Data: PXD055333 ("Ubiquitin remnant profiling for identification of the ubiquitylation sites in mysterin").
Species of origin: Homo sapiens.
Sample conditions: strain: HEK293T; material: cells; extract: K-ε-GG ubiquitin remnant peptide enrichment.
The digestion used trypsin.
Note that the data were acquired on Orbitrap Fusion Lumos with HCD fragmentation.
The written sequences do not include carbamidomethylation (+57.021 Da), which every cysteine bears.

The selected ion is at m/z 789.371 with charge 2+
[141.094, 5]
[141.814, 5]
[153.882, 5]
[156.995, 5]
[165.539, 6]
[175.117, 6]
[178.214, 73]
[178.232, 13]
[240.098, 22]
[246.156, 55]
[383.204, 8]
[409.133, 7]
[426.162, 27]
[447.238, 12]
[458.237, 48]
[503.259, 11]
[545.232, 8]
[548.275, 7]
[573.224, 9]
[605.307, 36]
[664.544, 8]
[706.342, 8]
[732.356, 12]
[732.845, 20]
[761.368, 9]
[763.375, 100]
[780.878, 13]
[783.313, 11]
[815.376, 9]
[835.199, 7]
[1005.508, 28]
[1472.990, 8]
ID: [Gln->pyro-Glu]-QQEGFK[GG]GTFPDAR (confidence 99%)
Molecular formula: C69H100N20O23
Matched intensity: 62%
Backbone bonds with an ion: 9 of 12
Protein: Non-POU domain-containing octamer-binding protein (NONO, Q15233)
Location: 366-378
Order not shown by the fragments: Q1-Q2, E3-G4, P10-D11
Fragment annotation: y1 = 175.117 | y2 = 246.156 | y4 = 458.237 | y5 = 605.307 | y6 = 706.342 | y7 = 763.375 | y8 = 1005.508 | y8^2 = 503.259 | b2 = 240.098 | b4 = 426.162 | b5 = 573.224 | b6 = 815.376 | b4-NH3 = 409.133 | a5 = 545.232